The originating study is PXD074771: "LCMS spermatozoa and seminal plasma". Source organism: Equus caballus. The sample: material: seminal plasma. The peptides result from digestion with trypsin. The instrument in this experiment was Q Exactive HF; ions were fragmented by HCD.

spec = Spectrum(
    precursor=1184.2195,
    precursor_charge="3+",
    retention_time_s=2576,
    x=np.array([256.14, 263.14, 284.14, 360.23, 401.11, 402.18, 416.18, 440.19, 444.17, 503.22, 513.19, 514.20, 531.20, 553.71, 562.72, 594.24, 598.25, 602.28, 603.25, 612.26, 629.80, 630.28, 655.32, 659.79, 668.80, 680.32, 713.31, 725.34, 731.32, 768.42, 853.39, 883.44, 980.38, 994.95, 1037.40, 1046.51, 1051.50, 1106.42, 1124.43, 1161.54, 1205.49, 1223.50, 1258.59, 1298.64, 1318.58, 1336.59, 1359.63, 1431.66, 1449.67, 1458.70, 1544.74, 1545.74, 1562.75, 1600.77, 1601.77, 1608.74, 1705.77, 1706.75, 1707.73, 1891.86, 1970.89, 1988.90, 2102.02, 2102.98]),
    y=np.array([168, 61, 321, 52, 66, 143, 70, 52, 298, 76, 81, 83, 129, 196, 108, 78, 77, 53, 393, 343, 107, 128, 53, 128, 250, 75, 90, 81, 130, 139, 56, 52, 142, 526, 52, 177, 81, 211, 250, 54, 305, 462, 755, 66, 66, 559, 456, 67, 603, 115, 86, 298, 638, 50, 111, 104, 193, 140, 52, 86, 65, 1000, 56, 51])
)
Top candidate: TYHTC(cam)TTDGSVLLIPWC(cam)SVTPDYDLH(cam)GAWK [0.60]; else TYHTC(cam)TTDGSVLLIPWC(cam)SVTPDYDLHGAWK(cam) [0.10]
Observed mass: 3549.637 Da
Assignments (first sequence): 1988.90 y16 | 1258.59 y10 | 1562.75 b14 | 1449.67 b13 | 1336.59 b12 | 994.95 y16²⁺ | 1223.50 b11 | 1359.63 y11 | 603.25 b11-H2O²⁺ | 612.26 b11²⁺ | 284.14 internal-PW | 1205.49 b11-H2O | 1545.74 y13 | 444.17 internal-PWC(cam) | 668.80 b12²⁺ | 1124.43 b10 | 1106.42 b10-H2O | 553.71 b10-H2O²⁺ | 1705.77 y14 | 1046.51 y8 | 256.14 internal-PW-CO | 402.18 b3 | 980.38 b8 | 768.42 y6 | 731.32 internal-PWC(cam)SVT | 531.20 internal-PWC(cam)S | 659.79 b12-H2O²⁺ | 1458.70 y12 | 562.72 b10²⁺ | 629.80 y10²⁺ | 1544.74 b14-H2O | 1891.86 y15 | 725.34 b13²⁺ | 1051.50 y17²⁺ | 503.22 b4 | 680.32 y11²⁺ | 1431.66 b13-H2O | 1318.58 b12-H2O | 1970.89 y16-H2O | 853.39 y14²⁺ | 1161.54 y9 | 883.44 y7 | 1037.40 b9